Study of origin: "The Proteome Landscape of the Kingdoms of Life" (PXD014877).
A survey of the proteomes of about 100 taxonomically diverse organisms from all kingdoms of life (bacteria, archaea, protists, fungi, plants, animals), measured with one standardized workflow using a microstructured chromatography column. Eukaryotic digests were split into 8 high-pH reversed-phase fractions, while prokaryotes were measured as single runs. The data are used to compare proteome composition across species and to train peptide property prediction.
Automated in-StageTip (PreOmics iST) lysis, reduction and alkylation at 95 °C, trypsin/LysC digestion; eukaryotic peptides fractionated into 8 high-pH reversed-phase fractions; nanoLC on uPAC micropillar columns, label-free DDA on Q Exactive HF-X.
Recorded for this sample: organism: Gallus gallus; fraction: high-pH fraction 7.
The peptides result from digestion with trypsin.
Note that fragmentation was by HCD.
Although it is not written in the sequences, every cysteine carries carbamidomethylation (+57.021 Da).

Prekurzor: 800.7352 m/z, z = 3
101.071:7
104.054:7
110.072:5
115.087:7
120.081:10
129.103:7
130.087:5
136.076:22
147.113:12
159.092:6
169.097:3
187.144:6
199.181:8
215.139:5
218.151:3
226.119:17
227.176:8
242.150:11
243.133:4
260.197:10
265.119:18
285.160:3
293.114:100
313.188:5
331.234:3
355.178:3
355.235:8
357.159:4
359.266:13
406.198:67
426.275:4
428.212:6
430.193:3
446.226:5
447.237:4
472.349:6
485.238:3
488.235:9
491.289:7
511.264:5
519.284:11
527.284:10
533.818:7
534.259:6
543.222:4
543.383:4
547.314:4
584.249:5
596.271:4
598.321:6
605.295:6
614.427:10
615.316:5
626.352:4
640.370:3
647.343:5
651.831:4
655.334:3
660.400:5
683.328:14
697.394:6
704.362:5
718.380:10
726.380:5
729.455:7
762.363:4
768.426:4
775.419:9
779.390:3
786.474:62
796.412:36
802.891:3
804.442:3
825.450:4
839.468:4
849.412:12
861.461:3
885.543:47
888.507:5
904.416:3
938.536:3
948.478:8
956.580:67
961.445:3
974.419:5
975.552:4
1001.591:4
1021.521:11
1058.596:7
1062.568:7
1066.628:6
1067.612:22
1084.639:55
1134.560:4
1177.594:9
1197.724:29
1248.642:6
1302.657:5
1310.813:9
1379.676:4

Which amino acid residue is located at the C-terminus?
Lysine (K)

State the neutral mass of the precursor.
The neutral mass is 2399.184 Da, from (m/z − 1.00728) × 3.

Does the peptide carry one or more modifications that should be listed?
No modification to report.

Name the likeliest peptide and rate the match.
- NGQHFVIPQMADSSLDLSELAK, 0.99

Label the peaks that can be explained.
101.071: imm Q
104.054: imm M
110.072: imm H
120.081: imm F
129.103: y1-H2O
130.087: y1-NH3
147.113: y1
218.151: y2
331.234: y3
447.237: b8 2+
511.264: b9 2+
547.314: y5
584.249: b5
655.334: a6
660.400: y6
683.328: b6
775.419: y7
779.390: b7-NH3
796.412: b7
802.891: y15 2+
888.507: y8
975.552: y9
1021.521: b9
1062.568: y10
1134.560: b10-H2O
1177.594: y11
1248.642: y12
1379.676: y13
Probably mixed in: GELPAWVSFPDVER (2+), giving y5 615.316, y7 849.412, y8 948.478, y11 1302.657